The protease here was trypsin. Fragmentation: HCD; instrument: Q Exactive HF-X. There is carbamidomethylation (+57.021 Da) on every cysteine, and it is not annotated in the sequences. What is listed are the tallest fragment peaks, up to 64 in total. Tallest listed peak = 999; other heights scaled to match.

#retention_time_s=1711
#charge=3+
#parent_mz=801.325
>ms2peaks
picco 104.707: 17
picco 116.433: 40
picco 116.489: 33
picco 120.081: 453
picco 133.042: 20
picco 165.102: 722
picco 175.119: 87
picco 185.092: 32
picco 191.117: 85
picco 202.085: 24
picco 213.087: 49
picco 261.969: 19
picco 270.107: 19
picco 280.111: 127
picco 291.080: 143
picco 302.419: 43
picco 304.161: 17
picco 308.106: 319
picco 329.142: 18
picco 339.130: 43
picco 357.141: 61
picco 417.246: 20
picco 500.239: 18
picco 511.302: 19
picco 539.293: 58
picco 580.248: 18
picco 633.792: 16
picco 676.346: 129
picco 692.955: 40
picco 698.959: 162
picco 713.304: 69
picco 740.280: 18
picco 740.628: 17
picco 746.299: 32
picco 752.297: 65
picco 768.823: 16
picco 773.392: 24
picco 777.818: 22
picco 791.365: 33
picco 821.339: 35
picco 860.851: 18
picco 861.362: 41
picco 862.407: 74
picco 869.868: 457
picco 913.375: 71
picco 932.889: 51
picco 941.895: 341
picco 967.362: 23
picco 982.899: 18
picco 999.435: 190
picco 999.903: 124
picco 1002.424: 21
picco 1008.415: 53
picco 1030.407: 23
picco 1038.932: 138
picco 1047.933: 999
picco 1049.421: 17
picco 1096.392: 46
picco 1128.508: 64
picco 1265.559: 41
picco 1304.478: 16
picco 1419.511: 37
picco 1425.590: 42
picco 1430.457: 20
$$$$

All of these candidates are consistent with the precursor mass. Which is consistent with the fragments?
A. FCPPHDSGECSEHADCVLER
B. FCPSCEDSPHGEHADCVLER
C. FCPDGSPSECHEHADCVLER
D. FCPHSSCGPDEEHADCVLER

The answer is C. The matched b and y ions number 10 for A, 10 for B, 18 for C and 11 for D.

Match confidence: firm, 99%
Identified fragments: 175.119: y1; 304.161: y2; 417.246: y3; 676.346: y5; 791.365: y6; 862.407: y7; 500.239: y8++; 1128.508: y9; 1265.559: y10; 1425.590: y11; 713.304: y11++; 777.818: y12++; 821.339: y13++; 869.868: y14++; 913.375: y15++; 941.895: y16++; 1047.933: y18++; 698.959: y18+++; 752.297: y19+++; 308.106: b2; 768.823: y12-H2O++; 860.851: y14-H2O++; 861.362: y14-NH3++; 932.889: y16-H2O++; 1038.932: y18-H2O++; 280.111: a2; 185.092: int. SP; 213.087: int. PD; 270.107: int. PDG; 329.142: int. GSPS; 357.141: int. PDGS; 120.081: F immonium; 133.042: C(cam) immonium